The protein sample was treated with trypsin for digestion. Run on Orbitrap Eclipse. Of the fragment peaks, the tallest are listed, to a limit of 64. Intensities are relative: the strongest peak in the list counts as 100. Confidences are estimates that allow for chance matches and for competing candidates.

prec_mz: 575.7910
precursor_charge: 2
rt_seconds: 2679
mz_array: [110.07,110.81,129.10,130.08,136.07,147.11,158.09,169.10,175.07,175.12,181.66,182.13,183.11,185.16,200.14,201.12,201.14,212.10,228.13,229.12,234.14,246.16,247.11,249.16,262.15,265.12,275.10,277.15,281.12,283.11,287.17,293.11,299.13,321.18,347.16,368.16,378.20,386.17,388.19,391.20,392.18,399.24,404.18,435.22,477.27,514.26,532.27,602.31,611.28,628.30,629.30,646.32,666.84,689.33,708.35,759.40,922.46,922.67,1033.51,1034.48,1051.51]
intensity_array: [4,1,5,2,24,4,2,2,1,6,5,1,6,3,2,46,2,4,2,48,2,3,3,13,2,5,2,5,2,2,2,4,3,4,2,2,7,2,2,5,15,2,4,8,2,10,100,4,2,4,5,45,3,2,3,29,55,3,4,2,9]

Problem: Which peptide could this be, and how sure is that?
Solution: VEYLNPGGSSK
Confidence: 0.99

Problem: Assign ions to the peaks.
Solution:
532.27  y6
922.46  y9
229.12  b2
201.12  a2
646.32  y7
759.40  y8
136.07  imm Y
392.18  b3
249.16  int YL-CO
514.26  y6-H2O
1051.51  y10
435.22  y5
378.20  y4
277.15  int YL
129.10  y1-H2O
265.12  int EY-CO
391.20  int YLN
628.30  y7-H2O
212.10  int NP
293.11  int EY
321.18  y3
147.11  y1
299.13  int PGGS
130.08  y1-NH3
228.13  int LN
1034.48  y10-NH3
234.14  y2
275.10  int EY-H2O
175.07  int SS

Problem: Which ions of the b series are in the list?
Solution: b2 and b3.

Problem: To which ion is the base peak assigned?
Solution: At m/z 532.27: y6, corresponding to the last 6 residues (PGGSSK), charge 1+.

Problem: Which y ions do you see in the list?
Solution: y1, y2, y3, y4, y5, y6, y7, y8, y9 and y10.